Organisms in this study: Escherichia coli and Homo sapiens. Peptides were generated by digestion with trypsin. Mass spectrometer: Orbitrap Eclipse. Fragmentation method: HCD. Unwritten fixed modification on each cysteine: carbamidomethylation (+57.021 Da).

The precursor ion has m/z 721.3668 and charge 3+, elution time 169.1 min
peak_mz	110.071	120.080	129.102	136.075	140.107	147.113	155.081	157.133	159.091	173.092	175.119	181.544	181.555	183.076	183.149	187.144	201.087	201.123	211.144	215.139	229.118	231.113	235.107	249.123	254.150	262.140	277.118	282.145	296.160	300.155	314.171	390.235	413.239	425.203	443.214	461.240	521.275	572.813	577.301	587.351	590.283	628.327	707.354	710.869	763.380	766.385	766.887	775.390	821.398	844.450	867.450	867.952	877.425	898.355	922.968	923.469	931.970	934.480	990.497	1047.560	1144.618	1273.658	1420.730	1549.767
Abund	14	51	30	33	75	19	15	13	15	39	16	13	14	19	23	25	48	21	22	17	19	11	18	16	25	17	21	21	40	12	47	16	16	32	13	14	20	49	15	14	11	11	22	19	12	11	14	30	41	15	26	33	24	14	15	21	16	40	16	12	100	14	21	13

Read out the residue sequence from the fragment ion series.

The 3+ precursor ion, m/z 721.3668, has neutral mass 2161.079 Da.

Starting from water plus a proton (19.018), the y series reads from the C-terminus:
y1 147.113: +128.095 = K
y2 262.140: +115.027 = D
y3 390.235: +128.095 = K
y4 521.275: +131.040 = M
y5 707.354: +186.079 = W
y6 821.398: +114.044 = N
y7 934.480: +113.082 = L/I
y8 1047.560: +113.080 = L/I
y9 1144.618: +97.058 = P
y10 1273.658: +129.040 = E
y11 1420.730: +147.072 = F
y12 1549.767: +129.037 = E
From the final y ion to the whole peptide (MH+): 612.32 = an unassigned stretch

b ions: N-terminus first, starting mass one proton (1.007):
b2 201.087: +200.080 = possibly A + E (order not shown)
b3 300.155: +99.068 = V

Across the two ladders, b 300.155 to the complement of y 1549.767: 313.17 = an unassigned stretch

These singly charged ions give only part of the sequence: [200.080 Da]V[313.17 Da]EFEPLLNWMKDK. I and L are not distinguished.

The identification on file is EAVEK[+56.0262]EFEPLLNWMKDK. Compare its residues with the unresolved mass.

200.080 Da is EA, whose residues add up to 200.080.
313.17 Da is EK[+56.0262], whose residues add up to 313.164.
Calculated mass 2161.077 Da; observed 2161.079 Da.

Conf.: good, 90%
Ions assigned: {"120.080": "F immonium", "129.102": "y1-H2O+", "147.113": "y1+", "159.091": "W immonium", "173.092": "a2+", "183.076": "b2-H2O+", "183.149": "PL-CO internal", "201.087": "b2+", "201.123": "VE-CO internal", "211.144": "PL internal", "229.118": "VE internal", "249.123": "EF-CO internal", "262.140": "y2+", "277.118": "EF internal", "282.145": "b3-H2O+", "296.160": "EK[+56.0262]-H2O internal", "300.155": "b3+", "314.171": "EK[+56.0262] internal", "390.235": "y3+", "413.239": "VEK[+56.0262] internal", "425.203": "EK[+56.0262]E-H2O internal", "443.214": "EK[+56.0262]E internal", "461.240": "K[+56.0262]EF internal", "521.275": "y4+", "572.813": "y9++", "590.283": "EK[+56.0262]EF internal", "628.327": "y10-H2O++", "707.354": "y5+", "710.869": "y11++", "766.385": "y12-H2O++", "766.887": "y12-H2O++ M+1", "775.390": "y12++", "821.398": "y6+", "867.450": "y13++", "867.952": "y13++ M+1", "922.968": "y14-H2O++", "923.469": "y14-H2O++ M+1", "931.970": "y14++", "934.480": "y7+", "1047.560": "y8+", "1144.618": "y9+", "1273.658": "y10+", "1420.730": "y11+", "1549.767": "y12+"}